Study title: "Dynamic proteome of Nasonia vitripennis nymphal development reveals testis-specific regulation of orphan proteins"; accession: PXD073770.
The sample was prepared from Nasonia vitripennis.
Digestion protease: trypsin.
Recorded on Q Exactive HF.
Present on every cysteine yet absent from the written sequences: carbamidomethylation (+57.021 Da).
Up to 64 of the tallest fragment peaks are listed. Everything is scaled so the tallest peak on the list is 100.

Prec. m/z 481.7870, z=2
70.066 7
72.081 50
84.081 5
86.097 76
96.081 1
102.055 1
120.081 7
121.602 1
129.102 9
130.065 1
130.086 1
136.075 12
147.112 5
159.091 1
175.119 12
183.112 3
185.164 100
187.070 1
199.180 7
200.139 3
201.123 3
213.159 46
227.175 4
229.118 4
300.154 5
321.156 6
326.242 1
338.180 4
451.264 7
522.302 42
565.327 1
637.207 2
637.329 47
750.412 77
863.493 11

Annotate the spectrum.
175.119 = y1 +R; 338.180 = y2 +Y; 451.264 = y3 +L; 522.302 = y4 +A; 637.329 = y5 +D; 750.412 = y6 +L; 863.493 = y7 +L; 213.159 = b2 +VL; 326.242 = b3 +L; 321.156 = y2-NH3; 185.164 = a2; 187.070 = internal-DA; 199.180 = internal-LL-CO; 201.123 = internal-LD-CO; 227.175 = internal-LL; 229.118 = internal-LD; 300.154 = internal-LDA; 72.081 = imm(V); 86.097 = imm(L/I); 136.075 = imm(Y)

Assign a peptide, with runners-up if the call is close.
VLLDALYR, 0.99

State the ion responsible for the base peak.
The ion at m/z 185.164 is a2, corresponding to the first 2 residues (VL), charge 1+, minus CO.

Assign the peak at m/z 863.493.
The m/z 863.493 peak is y7, meaning the last 7 residues (LLDALYR), charge 1+.

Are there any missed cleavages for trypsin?
The peptide contains none.

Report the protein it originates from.
Apolipophorins (100120378, A0A7M7G5E8), residues 355 to 362.